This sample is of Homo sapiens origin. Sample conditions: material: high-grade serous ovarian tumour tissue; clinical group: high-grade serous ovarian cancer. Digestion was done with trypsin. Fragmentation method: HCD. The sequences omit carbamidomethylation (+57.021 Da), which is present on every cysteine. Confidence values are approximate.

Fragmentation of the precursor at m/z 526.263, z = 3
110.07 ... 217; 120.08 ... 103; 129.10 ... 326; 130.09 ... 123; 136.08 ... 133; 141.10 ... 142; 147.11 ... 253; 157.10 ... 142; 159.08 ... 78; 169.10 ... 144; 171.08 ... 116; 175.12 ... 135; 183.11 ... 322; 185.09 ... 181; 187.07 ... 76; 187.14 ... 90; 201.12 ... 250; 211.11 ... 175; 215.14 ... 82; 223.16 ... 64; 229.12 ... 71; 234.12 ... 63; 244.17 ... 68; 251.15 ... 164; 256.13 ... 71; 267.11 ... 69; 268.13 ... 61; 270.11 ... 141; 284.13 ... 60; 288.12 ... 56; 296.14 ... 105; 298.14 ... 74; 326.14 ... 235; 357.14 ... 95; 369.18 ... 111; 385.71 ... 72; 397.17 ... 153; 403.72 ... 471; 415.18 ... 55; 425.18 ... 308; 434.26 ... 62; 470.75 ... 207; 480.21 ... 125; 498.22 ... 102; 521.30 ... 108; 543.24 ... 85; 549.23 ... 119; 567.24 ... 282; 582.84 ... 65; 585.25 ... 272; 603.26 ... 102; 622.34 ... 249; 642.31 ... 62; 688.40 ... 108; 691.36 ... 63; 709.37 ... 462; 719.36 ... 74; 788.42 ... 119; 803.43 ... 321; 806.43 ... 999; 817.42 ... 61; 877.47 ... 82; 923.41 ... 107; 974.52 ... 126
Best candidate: EVDATSPAPSTSSTVK
Confidence: almost certain, 99%
Chemical formula: C65H109N17O28
Calculated mass: 1575.7628 Da
Taxon: Homo sapiens
Ion assignments: y1+ at 147.11 | y4+ at 434.26 | y5+ at 521.30 | y6+ at 622.34 | y7+ at 709.37 | y8+ at 806.43 | y8++ at 403.72 | y10+ at 974.52 | b2+ at 229.12 | b4+ at 415.18 | b6+ at 603.26 | y1-H2O+ at 129.10 | y1-NH3+ at 130.09 | y7-H2O+ at 691.36 | y8-H2O+ at 788.42 | b2-H2O+ at 211.11 | b3-H2O+ at 326.14 | b4-H2O+ at 397.17 | b5-H2O+ at 498.22 | b6-H2O+ at 585.25 | a2+ at 201.12 | PA-CO internal at 141.10 | SP-CO internal at 157.10 | DA-CO internal at 159.08 | PA internal at 169.10 | SP internal at 185.09 | DA internal at 187.07 | SPA internal at 256.13 | DAT-H2O internal at 270.11 | DAT internal at 288.12